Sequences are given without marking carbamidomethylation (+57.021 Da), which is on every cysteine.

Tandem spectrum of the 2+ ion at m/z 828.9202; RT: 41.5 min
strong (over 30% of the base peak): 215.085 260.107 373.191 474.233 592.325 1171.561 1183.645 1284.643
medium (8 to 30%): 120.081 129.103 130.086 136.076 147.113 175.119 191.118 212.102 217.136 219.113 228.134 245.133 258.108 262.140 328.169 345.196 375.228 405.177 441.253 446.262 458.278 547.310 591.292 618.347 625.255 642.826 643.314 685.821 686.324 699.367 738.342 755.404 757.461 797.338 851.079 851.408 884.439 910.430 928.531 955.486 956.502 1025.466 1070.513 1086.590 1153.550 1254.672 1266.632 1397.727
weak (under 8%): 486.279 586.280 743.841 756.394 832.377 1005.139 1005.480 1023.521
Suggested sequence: GAMLLTDAEHATAIDK
Estimated probability: 99%
Modifications: none
Formula: C70H117N19O25S
Theoretical neutral mass: 1655.8189 Da
Explained intensity: 49%
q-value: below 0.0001
Protein match: Serine hydroxymethyltransferase (glyA, Q0RRM8)
Location: 238-253
Fragment annotation:
260.107,b3
1171.561,y11
373.191,b4
1284.643,y12
262.140,y2
1070.513,y10
345.196,a4
755.404,y7
955.486,y9
147.113,y1
618.347,y6
547.310,y5
129.103,y1-H2O
642.826,y12²⁺
245.133,int. ML
699.367,y13²⁺
446.262,y4
1397.727,y13
1266.632,y12-H2O
458.278,a5
130.086,y1-NH3
217.136,int. ML-CO
375.228,y3
1153.550,y11-H2O
486.279,b5
586.280,y11²⁺

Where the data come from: organism=Frankia alni ACN14a. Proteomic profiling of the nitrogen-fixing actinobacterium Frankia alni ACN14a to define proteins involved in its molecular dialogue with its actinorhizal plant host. The sample: strain: ACN14a. The digest was prepared with trypsin. Data acquired on Q Exactive.